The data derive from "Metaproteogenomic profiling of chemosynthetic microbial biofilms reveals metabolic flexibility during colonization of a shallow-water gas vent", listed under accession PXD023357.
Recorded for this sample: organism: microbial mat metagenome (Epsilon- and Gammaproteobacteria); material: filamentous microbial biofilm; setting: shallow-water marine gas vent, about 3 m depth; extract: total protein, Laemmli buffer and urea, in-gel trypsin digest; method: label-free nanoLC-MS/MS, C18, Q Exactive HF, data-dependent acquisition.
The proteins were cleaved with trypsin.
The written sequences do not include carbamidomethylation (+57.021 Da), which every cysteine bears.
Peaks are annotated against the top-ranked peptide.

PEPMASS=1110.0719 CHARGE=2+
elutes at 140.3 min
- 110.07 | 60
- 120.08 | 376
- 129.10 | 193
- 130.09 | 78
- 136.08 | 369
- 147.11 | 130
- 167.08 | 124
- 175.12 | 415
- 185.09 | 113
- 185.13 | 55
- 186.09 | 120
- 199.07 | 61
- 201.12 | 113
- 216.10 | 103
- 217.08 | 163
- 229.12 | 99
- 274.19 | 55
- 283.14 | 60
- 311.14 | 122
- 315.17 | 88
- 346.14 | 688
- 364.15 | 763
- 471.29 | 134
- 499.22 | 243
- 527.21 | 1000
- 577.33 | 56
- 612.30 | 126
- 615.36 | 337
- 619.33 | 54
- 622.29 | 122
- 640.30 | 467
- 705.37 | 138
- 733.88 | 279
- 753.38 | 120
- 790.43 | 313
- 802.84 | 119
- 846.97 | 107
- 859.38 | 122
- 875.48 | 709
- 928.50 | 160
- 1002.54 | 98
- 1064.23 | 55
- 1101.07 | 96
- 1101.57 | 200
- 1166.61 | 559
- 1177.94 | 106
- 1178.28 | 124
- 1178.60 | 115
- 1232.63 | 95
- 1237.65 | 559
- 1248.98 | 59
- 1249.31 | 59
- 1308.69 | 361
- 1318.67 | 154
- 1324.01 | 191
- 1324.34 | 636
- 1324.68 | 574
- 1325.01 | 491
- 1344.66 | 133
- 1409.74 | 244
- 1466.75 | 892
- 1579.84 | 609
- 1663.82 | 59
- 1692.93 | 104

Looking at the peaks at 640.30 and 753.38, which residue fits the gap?
The observed gap, 113.08, agrees with the residue mass of leucine or isoleucine (L/I), 113.08.

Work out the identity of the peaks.
110.07 -> imm. H | 120.08 -> imm. F | 136.08 -> imm. Y | 175.12 -> y1 | 199.07 -> b2-H2O | 217.08 -> b2 | 274.19 -> y2 | 283.14 -> int FY-CO | 311.14 -> int FY | 346.14 -> b3-H2O | 364.15 -> b3 | 499.22 -> a4 | 527.21 -> b4 | 612.30 -> a5 | 615.36 -> y5 | 619.33 -> y11^2 | 622.29 -> b5-H2O | 640.30 -> b5 | 705.37 -> y13^2 | 733.88 -> y14^2 | 753.38 -> b6 | 790.43 -> y15^2 | 846.97 -> y16^2 | 875.48 -> y7 | 928.50 -> y17^2 | 1166.61 -> y10 | 1237.65 -> y11 | 1308.69 -> y12 | 1344.66 -> b13 | 1409.74 -> y13 | 1466.75 -> y14 | 1579.84 -> y15 | 1692.93 -> y16

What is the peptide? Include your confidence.
  DTFYIIGTAAGPHPYPLMVR, near certain

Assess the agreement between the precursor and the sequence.
With a calculated m/z of 1110.0695, the error comes to +2.1 ppm.

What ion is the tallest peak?
The ion observed at m/z 527.21 is b4. It represents the first 4 residues (DTFY), charge 1+.

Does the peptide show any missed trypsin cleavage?
None.